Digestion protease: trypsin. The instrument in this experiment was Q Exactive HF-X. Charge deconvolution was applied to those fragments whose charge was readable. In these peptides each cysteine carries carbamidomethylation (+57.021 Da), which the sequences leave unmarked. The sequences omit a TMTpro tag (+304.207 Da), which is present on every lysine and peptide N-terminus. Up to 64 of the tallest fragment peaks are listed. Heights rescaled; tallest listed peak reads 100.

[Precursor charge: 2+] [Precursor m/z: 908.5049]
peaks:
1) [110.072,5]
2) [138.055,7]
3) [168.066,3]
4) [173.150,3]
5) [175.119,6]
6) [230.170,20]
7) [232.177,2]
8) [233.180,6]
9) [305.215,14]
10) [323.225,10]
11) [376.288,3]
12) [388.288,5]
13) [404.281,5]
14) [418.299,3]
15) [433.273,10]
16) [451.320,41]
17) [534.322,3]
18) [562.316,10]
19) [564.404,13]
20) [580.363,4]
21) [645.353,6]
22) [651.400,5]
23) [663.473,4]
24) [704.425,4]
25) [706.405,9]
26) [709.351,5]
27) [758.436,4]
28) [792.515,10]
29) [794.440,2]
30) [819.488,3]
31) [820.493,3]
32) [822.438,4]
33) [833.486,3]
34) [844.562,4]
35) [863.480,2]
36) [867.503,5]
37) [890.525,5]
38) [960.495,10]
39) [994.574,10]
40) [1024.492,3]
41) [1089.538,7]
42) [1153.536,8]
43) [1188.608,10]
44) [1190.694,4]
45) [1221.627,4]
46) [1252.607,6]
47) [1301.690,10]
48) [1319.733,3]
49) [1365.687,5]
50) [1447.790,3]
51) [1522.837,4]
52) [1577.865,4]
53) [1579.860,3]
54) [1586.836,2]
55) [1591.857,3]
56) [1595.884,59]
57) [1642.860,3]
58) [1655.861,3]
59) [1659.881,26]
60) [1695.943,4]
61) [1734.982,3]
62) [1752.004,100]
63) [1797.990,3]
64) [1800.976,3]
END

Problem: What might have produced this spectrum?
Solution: QEM(+15.99)ISDEVIK - very strong, 99%

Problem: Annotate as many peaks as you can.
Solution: {"451.32": "y1", "305.22": "whole tag", "564.40": "y2", "994.57": "y6", "960.50": "b6-64", "1188.61": "b8-64", "792.52": "y4", "433.27": "b1", "1301.69": "b9-64", "562.32": "b2", "1153.54": "b7", "1089.54": "b7-64", "645.35": "b3-64", "1252.61": "b8", "709.35": "b3", "1365.69": "b9", "822.44": "b4", "663.47": "y3", "758.44": "b4-64", "1190.69": "y8-64", "1319.73": "y9-64", "534.32": "a2", "1024.49": "b6", "794.44": "a4"}